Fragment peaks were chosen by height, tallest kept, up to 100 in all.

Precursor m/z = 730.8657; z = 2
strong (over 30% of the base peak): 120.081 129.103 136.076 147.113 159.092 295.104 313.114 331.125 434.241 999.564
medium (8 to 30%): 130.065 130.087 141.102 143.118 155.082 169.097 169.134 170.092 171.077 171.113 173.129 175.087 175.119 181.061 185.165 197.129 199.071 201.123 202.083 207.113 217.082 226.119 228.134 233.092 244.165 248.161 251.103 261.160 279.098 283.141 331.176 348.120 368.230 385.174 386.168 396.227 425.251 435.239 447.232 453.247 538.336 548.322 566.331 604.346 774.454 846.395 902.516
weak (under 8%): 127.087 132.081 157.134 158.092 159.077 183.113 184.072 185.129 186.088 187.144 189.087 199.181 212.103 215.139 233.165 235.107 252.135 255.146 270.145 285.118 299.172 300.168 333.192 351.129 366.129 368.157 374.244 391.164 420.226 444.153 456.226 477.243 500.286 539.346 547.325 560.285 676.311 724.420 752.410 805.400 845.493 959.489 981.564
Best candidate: ESNMPGAGLGIWTK - 0.99
Mass error: +2.7 ppm
Explained intensity: 41%
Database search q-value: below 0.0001
Residues whose order the peaks leave open: E1-S2, G8-L9
Ion assignments:
147.113	y1
248.161	y2
434.241	y3
547.325	y4
604.346	y5
774.454	y7
845.493	y8
902.516	y9
999.564	y10
500.286	y10++
217.082	b2
331.125	b3
129.103	y1-H2O
130.087	y1-NH3
199.071	b2-H2O
313.114	b3-H2O
444.153	b4-H2O
189.087	a2
186.088	int GAG
226.119	int PGA
228.134	int GLG
283.141	int PGAG
299.172	int GAGL
396.227	int PGAGL
453.247	int PGAGLG
159.092	W immonium

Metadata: Taxon: Homo sapiens. Experimental condition: strain: HEK293T; material: cells; genotype: overexpression of SFB-tagged ASF1A; treatment: bait: SFB-ASF1A; extract: tandem affinity purification. The protease used was trypsin. Spectra from Q Exactive HF, fragmentation method HCD.